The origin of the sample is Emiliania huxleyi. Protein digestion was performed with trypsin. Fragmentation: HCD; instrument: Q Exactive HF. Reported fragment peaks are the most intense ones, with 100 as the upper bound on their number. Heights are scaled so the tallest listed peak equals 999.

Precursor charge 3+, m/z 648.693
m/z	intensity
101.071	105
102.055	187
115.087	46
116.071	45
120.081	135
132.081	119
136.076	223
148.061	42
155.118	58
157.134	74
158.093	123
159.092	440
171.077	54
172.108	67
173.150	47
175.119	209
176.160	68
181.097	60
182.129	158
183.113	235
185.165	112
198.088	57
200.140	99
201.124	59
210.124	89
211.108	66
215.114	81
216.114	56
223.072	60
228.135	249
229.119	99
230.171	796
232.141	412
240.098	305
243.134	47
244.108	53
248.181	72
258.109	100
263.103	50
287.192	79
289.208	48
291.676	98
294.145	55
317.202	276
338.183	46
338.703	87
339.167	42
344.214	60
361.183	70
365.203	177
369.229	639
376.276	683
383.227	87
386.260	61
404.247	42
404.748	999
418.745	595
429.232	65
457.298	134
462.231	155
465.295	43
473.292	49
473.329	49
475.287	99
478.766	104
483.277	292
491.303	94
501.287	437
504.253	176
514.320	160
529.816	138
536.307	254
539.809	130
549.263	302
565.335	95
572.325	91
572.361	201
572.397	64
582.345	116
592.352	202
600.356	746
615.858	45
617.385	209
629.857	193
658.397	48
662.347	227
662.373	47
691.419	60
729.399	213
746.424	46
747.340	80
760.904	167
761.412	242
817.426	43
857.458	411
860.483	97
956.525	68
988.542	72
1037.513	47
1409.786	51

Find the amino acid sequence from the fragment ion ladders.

The 3+ precursor ion, m/z 648.693, has neutral mass 1943.057 Da.

In the y series, reading runs from the C-terminus and begins at water plus a proton (19.018):
y1 175.119: +156.101 = R
y2 232.141: +57.022 = G
y3 361.183: +129.042 = E
y4 462.231: +101.048 = T
y5 549.263: +87.032 = S
y6 662.347: +113.084 = L/I
y7 761.412: +99.065 = V
y8 860.483: +99.071 = V
y9 988.542: +128.059 = Q
What is left from the last y ion to MH+: 955.52 = an unassigned stretch

The b ions, taken from the N-terminus, build up from a proton (1.007):
b1 317.202: +316.195 = S with the terminal +229.16
b3 501.287: +184.085 = perhaps P + S (order unknown)
b4 600.356: +99.069 = V
b5 729.399: +129.043 = E
b6 857.458: +128.059 = Q
b7 956.525: +99.067 = V

These singly charged ions give only part of the sequence: (tmt)-S[184.085]VEQVQVVLSTEGR. I and L are not distinguished.

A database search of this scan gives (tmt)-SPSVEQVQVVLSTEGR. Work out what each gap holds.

184.085 = PS (calculated 184.085)
The peptide's calculated mass is 1943.053 Da.

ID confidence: 99%
Ion assignments:
101.071: immonium Q
102.055: immonium E
158.093: y1-NH3+
175.119: y1+
181.097: y3++
215.114: y2-NH3+
230.171: whole tag
232.141: y2+
289.208: a1+
317.202: b1+
361.183: y3+
386.260: a2+
462.231: y4+
473.292: a3+
483.277: b3-H2O+
501.287: b3+
549.263: y5+
572.361: a4+
582.345: b4-H2O+
600.356: b4+
662.347: y6+
729.399: b5+
761.412: y7+
857.458: b6+
860.483: y8+
956.525: b7+
988.542: y9+